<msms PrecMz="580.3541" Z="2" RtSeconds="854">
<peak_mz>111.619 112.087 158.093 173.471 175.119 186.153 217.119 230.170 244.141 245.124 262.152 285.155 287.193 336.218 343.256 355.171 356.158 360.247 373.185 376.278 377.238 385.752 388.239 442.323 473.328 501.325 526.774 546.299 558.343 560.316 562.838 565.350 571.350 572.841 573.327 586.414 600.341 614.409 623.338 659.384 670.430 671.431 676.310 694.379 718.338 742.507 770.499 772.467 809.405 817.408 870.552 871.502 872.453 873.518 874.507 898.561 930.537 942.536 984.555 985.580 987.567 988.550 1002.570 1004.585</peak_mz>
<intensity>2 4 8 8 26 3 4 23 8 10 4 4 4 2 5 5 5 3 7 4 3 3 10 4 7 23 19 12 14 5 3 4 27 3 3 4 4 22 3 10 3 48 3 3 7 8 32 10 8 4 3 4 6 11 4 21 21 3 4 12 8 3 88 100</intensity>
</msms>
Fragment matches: 175.12 is y_1+, 262.15 is y_2+, 546.30 is y_5+, 659.38 is y_6+, 772.47 is y_7+, 873.52 is y_8+, 287.19 is b_1+, 388.24 is b_2+, 501.33 is b_3+, 614.41 is b_4+, 671.43 is b_5+, 770.50 is b_6+, 898.56 is b_7+, 985.58 is b_8+, 158.09 is y_1-NH3+, 244.14 is y_2-H2O+, 245.12 is y_2-NH3+, 373.19 is y_3-NH3+, 360.25 is a_2+, 473.33 is a_3+, 586.41 is a_4+, 742.51 is a_6+, 571.35 is p-H2O++, 285.16 is int. GVQ, 112.09 is imm. R-NH3, 230.17 is whole tag
Assignment: (tmt)-GTLIGVQSR, probability 0.99
Mods: a TMT 6/10/11-plex tag on the N-terminus
Elemental formula: C47[13C]4H91N14[15N]O15
Theoretical neutral mass: 1158.6924 Da
Bond coverage: 8 of 8
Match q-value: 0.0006
Neutral mass: 1158.694 Da
Order not fixed by the main ion series: none

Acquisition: organism=Chlamydomonas reinhardtii. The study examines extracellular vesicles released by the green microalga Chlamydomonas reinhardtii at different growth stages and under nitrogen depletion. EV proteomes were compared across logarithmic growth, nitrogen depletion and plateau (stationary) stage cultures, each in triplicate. Sample conditions: material: extracellular vesicles from culture medium. The digest was prepared with trypsin. Instrument: Orbitrap Fusion, HCD.